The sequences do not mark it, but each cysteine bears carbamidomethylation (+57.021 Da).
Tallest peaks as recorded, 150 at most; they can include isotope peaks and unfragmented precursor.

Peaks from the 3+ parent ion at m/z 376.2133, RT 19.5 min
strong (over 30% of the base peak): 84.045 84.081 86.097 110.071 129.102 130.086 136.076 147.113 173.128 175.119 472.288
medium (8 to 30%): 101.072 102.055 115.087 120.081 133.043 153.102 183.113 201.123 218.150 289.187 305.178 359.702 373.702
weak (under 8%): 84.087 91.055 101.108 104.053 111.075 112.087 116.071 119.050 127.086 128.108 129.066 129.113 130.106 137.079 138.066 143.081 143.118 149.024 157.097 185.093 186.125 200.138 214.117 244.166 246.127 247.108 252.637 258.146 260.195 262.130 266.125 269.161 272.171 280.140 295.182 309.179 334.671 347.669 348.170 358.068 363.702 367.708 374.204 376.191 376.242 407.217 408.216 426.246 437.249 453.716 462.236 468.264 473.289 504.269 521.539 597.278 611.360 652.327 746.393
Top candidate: TVISDGKGPPR
Certainty: confident
Other possibilities: nothing close
Molecular formula: C48H83N15O16 | Monoisotopic mass: 1125.6142 Da | Precursor mass error: +3.4 ppm | Intensity explained: 27% | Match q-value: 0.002 | Species: Dreissena polymorpha | Precursor neutral mass: 1125.618 Da | Order taken from the database: T1-V2, G6-K7, G8-P9
Interpreted peaks: imm K-NH3 at 84.08, imm L/I at 86.10, y1 at 175.12, a2 at 173.13, b2 at 201.12, b2-H2O at 183.11, imm R at 129.11, y4 at 426.25, imm R-NH3 at 112.09, y6 at 611.36, y5-NH3++ at 269.16, imm K at 101.11, y8++ at 407.22, y2 at 272.17, y7++ at 363.70

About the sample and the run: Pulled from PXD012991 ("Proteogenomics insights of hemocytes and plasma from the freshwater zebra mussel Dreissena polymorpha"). The sample is from Dreissena polymorpha. Peptides were generated by digestion with trypsin. Analysis was carried out on Q Exactive.